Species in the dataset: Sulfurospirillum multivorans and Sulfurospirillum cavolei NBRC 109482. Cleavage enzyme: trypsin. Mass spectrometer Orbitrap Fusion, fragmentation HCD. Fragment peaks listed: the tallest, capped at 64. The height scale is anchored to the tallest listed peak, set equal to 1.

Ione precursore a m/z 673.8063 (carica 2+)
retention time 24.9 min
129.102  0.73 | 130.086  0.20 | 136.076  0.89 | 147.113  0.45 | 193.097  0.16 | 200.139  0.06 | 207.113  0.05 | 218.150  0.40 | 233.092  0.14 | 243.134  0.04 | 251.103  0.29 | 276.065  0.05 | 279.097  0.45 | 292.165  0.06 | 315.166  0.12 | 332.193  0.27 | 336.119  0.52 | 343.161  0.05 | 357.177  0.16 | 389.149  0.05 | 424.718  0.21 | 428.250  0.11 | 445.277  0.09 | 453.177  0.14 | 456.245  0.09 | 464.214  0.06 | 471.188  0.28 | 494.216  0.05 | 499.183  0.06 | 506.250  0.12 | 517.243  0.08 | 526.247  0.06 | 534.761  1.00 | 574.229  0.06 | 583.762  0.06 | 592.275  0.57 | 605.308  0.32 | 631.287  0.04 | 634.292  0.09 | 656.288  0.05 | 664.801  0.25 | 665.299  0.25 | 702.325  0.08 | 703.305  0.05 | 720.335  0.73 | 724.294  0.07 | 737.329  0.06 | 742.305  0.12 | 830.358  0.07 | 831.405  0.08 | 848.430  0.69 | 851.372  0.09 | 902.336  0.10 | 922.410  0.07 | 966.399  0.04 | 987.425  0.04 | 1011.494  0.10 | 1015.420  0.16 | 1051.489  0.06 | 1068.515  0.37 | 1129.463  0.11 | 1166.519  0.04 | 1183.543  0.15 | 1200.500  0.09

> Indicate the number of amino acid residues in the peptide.
Residue count: 11.

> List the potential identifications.
1. YDGYKDC[Carbamidomethyl]LNAK (confidence 99%)

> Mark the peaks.
147.113 y1
218.150 y2
332.193 y3
445.277 y4
605.308 y5
720.335 y6
848.430 y7
424.718 y7++
1011.494 y8
506.250 y8++
1068.515 y9
534.761 y9++
1183.543 y10
592.275 y10++
279.097 b2
336.119 b3
499.183 b4
742.305 b6
902.336 b7
1015.420 b8
1129.463 b9
1200.500 b10
129.102 y1-H2O
130.086 y1-NH3
200.139 y2-H2O
315.166 y3-NH3
428.250 y4-NH3
702.325 y6-H2O
703.305 y6-NH3
831.405 y7-NH3
1051.489 y9-NH3
526.247 y9-NH3++
1166.519 y10-NH3
583.762 y10-NH3++
724.294 b6-H2O
251.103 a2
471.188 a4
987.425 a8
664.801 precursor-H2O++
665.299 precursor-NH3++
276.065 int. DC[Carbamidomethyl]
292.165 int. YK
389.149 int. DC[Carbamidomethyl]L
464.214 int. DGYK
517.243 int. KDC[Carbamidomethyl]L
136.076 imm. Y

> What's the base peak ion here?
Ion y9++ is the peak at m/z 534.761: the last 9 residues (GYKDCLNAK), charge 2+.

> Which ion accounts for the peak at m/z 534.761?
m/z 534.761 corresponds to y9++, i.e. the last 9 residues (GYKDCLNAK), charge 2+.

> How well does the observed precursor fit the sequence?
Since the calculated m/z is 673.8059, the error works out to +0.6 ppm.

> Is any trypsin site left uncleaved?
1, namely after K5.